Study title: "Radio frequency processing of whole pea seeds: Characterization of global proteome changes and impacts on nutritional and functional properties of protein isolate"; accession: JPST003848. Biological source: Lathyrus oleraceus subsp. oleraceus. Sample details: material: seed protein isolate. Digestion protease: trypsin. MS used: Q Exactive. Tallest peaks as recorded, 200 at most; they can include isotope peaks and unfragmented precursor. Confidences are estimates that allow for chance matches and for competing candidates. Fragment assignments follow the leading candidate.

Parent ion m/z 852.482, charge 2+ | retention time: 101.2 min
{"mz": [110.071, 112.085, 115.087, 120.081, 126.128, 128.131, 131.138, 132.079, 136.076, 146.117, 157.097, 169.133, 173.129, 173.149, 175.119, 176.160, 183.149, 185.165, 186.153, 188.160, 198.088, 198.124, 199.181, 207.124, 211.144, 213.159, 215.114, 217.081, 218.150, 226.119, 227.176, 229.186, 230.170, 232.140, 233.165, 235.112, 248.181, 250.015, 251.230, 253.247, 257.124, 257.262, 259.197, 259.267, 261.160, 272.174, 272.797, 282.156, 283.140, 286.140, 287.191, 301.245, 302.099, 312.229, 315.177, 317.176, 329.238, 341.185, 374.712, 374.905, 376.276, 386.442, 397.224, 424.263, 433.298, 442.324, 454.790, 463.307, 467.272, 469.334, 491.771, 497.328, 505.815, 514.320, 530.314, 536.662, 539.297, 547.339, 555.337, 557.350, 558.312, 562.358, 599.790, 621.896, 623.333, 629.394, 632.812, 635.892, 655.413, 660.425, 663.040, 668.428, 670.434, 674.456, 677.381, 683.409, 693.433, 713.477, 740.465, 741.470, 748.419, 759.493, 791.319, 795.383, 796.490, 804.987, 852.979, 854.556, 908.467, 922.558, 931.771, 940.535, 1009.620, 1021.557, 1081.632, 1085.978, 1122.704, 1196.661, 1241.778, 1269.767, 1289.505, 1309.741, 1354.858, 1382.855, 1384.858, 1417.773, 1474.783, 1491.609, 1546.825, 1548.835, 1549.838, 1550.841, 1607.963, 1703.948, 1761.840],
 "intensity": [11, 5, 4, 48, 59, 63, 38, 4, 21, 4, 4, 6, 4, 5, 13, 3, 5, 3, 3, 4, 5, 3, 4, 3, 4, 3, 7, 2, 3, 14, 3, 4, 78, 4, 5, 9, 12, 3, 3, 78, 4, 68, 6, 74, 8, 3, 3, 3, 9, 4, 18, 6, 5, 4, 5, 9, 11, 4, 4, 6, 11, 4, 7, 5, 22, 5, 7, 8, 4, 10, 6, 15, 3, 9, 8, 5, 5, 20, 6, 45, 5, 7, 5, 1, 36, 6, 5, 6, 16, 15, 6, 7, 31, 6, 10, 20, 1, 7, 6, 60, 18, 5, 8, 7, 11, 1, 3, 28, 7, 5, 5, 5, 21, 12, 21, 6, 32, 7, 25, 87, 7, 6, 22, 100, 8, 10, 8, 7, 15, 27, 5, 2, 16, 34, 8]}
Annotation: 230.170 whole tag, 128.131 reporter, 126.128 reporter, 120.081 immonium F, 131.138 reporter, 623.333 y5, 1703.948 parent, 1081.632 b8, 683.409 b4, 287.191 b1, 655.413 a4, 497.328 b3, 175.119 y1, 1021.557 y9, 796.490 b5, 469.334 a3, 1417.773 y12, 795.383 y7, 215.114 y2-NH3, 908.467 y8, 259.197 a1, 232.140 y2
Shortlist:
1. (+229.16)-GPLWILGDIFMGR, probability 99%
Mods: a TMT 6/10/11-plex tag on the N-terminus | Share of listed intensity explained: 29% | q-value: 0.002 | Precursor neutral mass: 1702.949 Da